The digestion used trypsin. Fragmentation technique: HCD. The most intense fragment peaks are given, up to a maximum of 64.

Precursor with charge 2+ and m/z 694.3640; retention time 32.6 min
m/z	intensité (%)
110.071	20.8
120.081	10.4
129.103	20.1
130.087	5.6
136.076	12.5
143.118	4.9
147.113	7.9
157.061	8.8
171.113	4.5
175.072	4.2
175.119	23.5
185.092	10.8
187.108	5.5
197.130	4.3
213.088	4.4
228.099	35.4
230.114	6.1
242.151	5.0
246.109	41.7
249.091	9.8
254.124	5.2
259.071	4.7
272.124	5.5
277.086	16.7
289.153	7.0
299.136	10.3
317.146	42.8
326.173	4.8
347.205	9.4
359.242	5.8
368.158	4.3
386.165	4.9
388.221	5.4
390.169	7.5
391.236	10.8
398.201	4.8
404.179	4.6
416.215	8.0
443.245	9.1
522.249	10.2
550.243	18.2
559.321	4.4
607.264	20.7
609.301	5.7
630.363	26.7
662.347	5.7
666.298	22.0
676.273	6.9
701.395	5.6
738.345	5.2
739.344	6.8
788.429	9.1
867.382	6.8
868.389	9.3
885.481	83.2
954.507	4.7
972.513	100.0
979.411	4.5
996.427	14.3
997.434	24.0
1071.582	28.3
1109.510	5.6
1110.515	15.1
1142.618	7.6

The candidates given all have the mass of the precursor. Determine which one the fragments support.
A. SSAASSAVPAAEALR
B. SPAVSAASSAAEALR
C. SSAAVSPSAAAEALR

C, that is, SSAAVSPSAAAEALR.

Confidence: 99%
Fragment matches:
int(AV-CO) 143.118
b2-H2O+ 157.061
int(AV) 171.113
b2+ 175.072
y1+ 175.119
int(SP) 185.092
int(VS) 187.108
b3-H2O+ 228.099
int(SAA) 230.114
int(AAV) 242.151
b3+ 246.109
int(SPS) 272.124
a4+ 289.153
b4-H2O+ 299.136
b4+ 317.146
y3+ 359.242
a5+ 388.221
b5-H2O+ 398.201
b5+ 416.215
y9++ 443.245
y5+ 559.321
y6+ 630.363
y7+ 701.395
y8+ 788.429
y9+ 885.481
y10-H2O+ 954.507
y10+ 972.513
y11+ 1071.582
y12+ 1142.618
Further peaks fit a co-eluting peptide: M[+15.9949]EIEEEFDATR (2+), giving b2+ 277.086, y3+ 347.205, b3+ 390.169, y5+ 609.301, y6+ 738.345, y7+ 867.382, y8+ 996.427, y9+ 1109.510